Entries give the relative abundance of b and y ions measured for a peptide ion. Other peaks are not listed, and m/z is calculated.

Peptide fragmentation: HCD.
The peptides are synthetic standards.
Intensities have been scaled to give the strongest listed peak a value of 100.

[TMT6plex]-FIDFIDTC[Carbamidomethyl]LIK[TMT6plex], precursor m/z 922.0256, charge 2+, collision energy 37
376.276 64 = y1; 377.239 56 = b1; 489.360 26 = y2; 490.323 22 = b2
602.444 14 = y3; 605.350 100 = b3; 752.418 36 = b4; 762.474 13 = y4
863.522 35 = y5; 865.502 18 = b5; 978.549 21 = y6; 980.529 39 = b6
1081.577 9 = b7; 1091.633 10 = y7; 1238.702 18 = y8; 1241.607 11 = b8
1353.729 11 = y9; 1354.691 14 = b9; 1466.813 8 = y10; 1467.776 10 = b10

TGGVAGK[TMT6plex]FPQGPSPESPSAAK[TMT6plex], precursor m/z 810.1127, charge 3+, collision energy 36
159.076 6 = b2; 216.098 19 = b3; 315.166 6 = b4; 351.721 11 = y5 2+
376.276 33 = y1; 395.237 6 = y6 2+; 400.745 2 = b7 2+; 447.313 25 = y2
474.279 2 = b8 2+; 508.285 13 = y8 2+; 518.350 19 = y3; 551.801 2 = y9 2+
586.835 2 = b10 2+; 600.327 3 = y10 2+; 605.382 27 = y4; 615.346 4 = b11 2+
628.838 4 = y11 2+; 702.435 100 = y5; 707.388 3 = b13 2+; 741.393 12 = y13 2+
755.914 2 = b14 2+; 789.467 53 = y6; 800.483 33 = b7; 814.928 3 = y14 2+
918.509 11 = y7; 947.551 42 = b8; 993.557 3 = y15 2+; 1015.562 48 = y8
1022.067 7 = y16 2+; 1027.031 2 = b20 2+; 1057.586 5 = y17 2+; 1102.594 9 = y9
1172.662 15 = b10; 1199.647 11 = y10; 1229.684 9 = b11; 1256.668 14 = y11
1413.769 5 = b13; 1481.780 4 = y13

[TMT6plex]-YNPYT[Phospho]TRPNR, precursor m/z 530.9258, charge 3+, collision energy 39
175.119 28 = y1; 193.611 2 = y3 2+; 271.662 5 = y4 2+; 289.162 2 = y2
322.185 27 = y5 2+; 386.215 29 = y3; 393.234 17 = b1; 507.276 100 = b2
604.329 3 = b3; 643.363 1 = y5; 767.393 3 = b4

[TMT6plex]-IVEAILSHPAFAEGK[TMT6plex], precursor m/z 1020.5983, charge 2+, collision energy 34
343.254 25 = b1; 376.276 15 = y1; 433.297 29 = y2; 442.323 14 = b2
562.340 11 = y3; 571.365 29 = b3; 642.402 42 = b4; 739.932 6 = b12 2+
755.486 45 = b5; 849.475 6 = y14 2+; 851.482 11 = y6; 868.570 35 = b6
948.535 100 = y7; 955.603 37 = b7; 1085.594 17 = y8; 1092.661 15 = b8
1172.626 32 = y9; 1285.710 23 = y10; 1469.831 6 = y12

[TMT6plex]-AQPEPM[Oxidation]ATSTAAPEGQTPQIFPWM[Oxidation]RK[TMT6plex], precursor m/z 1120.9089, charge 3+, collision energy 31
301.207 25 = b1; 376.276 17 = y1; 429.266 100 = b2; 481.776 25 = y5 2+
555.310 17 = y6 2+; 655.361 92 = b4; 724.408 58 = y9 2+; 774.932 17 = y10 2+
867.472 33 = y12 2+; 899.449 8 = b6; 962.544 33 = y5; 970.487 17 = b7
980.519 92 = y14 2+; 1016.038 25 = y15 2+; 1051.556 17 = y16 2+; 1071.534 17 = b8
1109.613 25 = y6; 1145.596 17 = y18 2+; 1231.639 8 = y20 2+; 1259.614 8 = b10
1330.651 25 = b11; 1353.683 17 = y22 2+; 1401.688 75 = b12; 1447.808 42 = y9
1466.730 17 = y24 2+

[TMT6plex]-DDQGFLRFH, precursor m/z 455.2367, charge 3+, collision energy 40
156.077 67 = y1; 286.669 4 = y4 2+; 303.145 12 = y2; 345.197 33 = b1
360.203 3 = y5 2+; 459.246 20 = y3; 460.224 100 = b2; 531.282 13 = b7 2+
572.330 33 = y4; 588.283 15 = b3; 645.304 25 = b4; 719.399 11 = y5
776.420 14 = y6; 792.373 4 = b5; 905.457 3 = b6

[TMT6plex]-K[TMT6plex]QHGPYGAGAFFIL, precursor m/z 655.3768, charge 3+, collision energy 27
132.102 3 = y1; 245.186 17 = y2; 392.254 1 = y3; 585.345 2 = b6 2+
613.856 1 = b7 2+; 677.885 6 = b9 2+; 713.404 60 = b10 2+; 786.938 100 = b11 2+
852.546 2 = b3; 860.472 79 = b12 2+; 917.014 5 = b13 2+

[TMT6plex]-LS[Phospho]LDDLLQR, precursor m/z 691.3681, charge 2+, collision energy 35
175.119 48 = y1; 303.178 9 = y2; 343.254 34 = b1; 416.262 7 = y3
510.253 8 = b2; 529.346 100 = y4; 623.337 2 = b3; 644.373 51 = y5
738.364 9 = b4; 759.400 12 = y6; 853.391 22 = b5; 872.484 26 = y7
966.475 10 = b6; 1039.482 4 = y8; 1079.559 6 = b7; 1207.617 5 = b8

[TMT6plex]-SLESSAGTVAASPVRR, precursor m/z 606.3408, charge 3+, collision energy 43
166.114 4 = y2 2+; 175.119 100 = y1; 264.174 11 = y4 2+; 307.690 8 = y5 2+
317.202 23 = b1; 331.220 5 = y2; 343.209 8 = y6 2+; 378.727 15 = y7 2+
428.262 11 = y8 2+; 430.286 32 = b2; 478.785 5 = y9 2+; 507.296 8 = y10 2+
527.341 16 = y4; 559.329 53 = b3; 586.331 4 = y12 2+; 614.373 17 = y5
629.847 12 = y13 2+; 646.361 37 = b4; 685.410 20 = y6; 733.393 52 = b5
750.910 8 = y15 2+; 756.448 26 = y7; 804.430 30 = b6; 821.952 8 = b15 2+
855.516 7 = y8; 861.452 50 = b7; 962.499 28 = b8; 1061.568 4 = b9